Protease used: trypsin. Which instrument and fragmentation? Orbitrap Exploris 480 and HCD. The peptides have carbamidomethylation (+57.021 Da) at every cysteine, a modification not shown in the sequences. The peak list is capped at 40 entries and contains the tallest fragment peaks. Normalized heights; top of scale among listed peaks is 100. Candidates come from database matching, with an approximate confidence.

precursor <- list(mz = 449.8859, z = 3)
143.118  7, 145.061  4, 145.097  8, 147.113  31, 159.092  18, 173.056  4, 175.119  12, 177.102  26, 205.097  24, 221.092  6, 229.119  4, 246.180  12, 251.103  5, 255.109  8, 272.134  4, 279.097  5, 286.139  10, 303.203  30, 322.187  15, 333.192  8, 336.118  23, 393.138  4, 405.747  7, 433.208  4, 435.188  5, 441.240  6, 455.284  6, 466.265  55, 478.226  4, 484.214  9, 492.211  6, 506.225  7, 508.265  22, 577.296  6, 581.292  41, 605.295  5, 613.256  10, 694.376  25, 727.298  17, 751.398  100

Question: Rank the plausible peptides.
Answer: DRPDENIWFR - 0.99

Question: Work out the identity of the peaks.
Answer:
ion	m/z
Imm-W	159.092
y1+	175.119
b2-NH3+	255.109
b2+	272.134
y2+	322.187
b4+	484.214
y3+	508.265
b5+	613.256
b6+	727.298

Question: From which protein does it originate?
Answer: Formyltransferase (Rmet_4591, Q1LEH3), residues 34 to 43.